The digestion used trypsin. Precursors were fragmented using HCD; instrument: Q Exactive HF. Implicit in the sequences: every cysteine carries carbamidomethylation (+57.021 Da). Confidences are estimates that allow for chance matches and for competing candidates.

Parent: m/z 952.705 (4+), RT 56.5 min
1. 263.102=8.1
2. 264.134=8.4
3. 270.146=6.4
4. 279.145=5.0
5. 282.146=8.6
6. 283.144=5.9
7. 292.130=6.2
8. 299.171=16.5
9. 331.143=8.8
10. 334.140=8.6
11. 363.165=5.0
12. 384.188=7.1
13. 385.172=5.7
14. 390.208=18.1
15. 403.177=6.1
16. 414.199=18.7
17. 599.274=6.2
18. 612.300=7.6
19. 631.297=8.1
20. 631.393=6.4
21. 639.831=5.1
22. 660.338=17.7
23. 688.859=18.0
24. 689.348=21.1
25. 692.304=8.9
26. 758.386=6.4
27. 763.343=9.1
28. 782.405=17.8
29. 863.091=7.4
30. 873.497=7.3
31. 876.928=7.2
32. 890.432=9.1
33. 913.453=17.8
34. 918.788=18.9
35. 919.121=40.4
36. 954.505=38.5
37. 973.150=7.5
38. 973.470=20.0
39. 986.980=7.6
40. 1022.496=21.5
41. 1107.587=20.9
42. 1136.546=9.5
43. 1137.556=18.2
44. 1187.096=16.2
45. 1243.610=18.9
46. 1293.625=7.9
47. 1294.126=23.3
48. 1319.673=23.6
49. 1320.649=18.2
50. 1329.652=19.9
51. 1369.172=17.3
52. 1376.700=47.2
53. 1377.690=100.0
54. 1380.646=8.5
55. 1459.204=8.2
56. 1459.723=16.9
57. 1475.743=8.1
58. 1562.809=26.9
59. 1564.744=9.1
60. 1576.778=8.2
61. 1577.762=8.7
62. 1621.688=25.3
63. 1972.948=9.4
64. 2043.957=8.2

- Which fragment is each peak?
  y26²⁺ at 1377.690 | y12 at 1376.700 | y26³⁺+i at 919.121 | y14 at 1562.809 | y11 at 1319.673 | b25²⁺+i at 1294.126 | y19²⁺ at 1022.496 | y9 at 1107.587 | y26³⁺ at 918.788 | b4 at 414.199 | y25-NH3²⁺ at 1320.649 | y3 at 390.208 | y12²⁺ at 688.859 | y11²⁺ at 660.338 | y26-NH3²⁺ at 1369.172 | b3 at 299.171 | y21²⁺ at 1136.546 | y18 at 1972.948 | b7 at 763.343 | b6 at 692.304 | int MAQ at 331.143 | b3-NH3 at 282.146 | int ADF at 334.140 | int QY-CO at 264.134 | y27²⁺ at 1459.204 | y19 at 2043.957 | y13 at 1475.743 | int DF at 263.102 | b25²⁺ at 1293.625 | int PATNVE at 612.300 | y18²⁺ at 986.980 | y27³⁺ at 973.150 | y7 at 873.497 | int PATN at 384.188 | int PAT at 270.146 | y5 at 631.393 | int QY at 292.130 | int AQY at 363.165

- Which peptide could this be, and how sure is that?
  NLADFMAQYPATNVEVAGHTDSVGPDAYNQKLSQR
Confidence: 99%

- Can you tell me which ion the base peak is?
  The m/z 1377.690 peak is y26²⁺, meaning the last 26 residues (PATNVEVAGHTDSVGPDAYNQKLSQR), charge 2+.

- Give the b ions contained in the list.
  b3, b4, b6, b7 and b25.

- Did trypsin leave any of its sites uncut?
  Number missed: 1, directly after K31.

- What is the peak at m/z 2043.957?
  The ion observed at m/z 2043.957 is y19. It represents the last 19 residues (AGHTDSVGPDAYNQKLSQR), charge 1+.